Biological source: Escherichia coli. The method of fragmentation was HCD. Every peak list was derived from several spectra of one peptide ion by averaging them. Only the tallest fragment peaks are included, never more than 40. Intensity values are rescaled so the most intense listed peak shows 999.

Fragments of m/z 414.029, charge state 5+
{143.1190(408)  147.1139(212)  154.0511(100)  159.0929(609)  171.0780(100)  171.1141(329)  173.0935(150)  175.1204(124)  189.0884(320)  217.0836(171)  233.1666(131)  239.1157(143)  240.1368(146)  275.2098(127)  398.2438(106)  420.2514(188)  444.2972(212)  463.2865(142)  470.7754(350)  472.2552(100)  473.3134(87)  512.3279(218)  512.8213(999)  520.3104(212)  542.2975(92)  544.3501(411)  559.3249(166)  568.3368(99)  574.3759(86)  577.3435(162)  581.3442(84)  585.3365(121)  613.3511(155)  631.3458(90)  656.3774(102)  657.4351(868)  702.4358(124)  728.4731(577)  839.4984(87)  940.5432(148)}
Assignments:
159.0929,W immonium
143.1190,a2
470.7754,y7^2+
171.1141,b2
147.1139,y1
520.3104,y8^2+
420.2514,y6^2+
613.3511,y9^2+
940.5432,y7
275.2098,y2
702.4358,y5
839.4984,y6
574.3759,y4
Rank 1: VAEKIDGQWVTHQWLKK - 0.99
Intensity explained: 34%; Bonds covered: 9 of 16; Protein match: 2,3,4,5-tetrahydropyridine-2,6-dicarboxylate N-succinyltransferase (dapD, P0A9D8); Species: Escherichia coli; Residues the ladder does not order: V1-A2, E3-Q8, W14-L15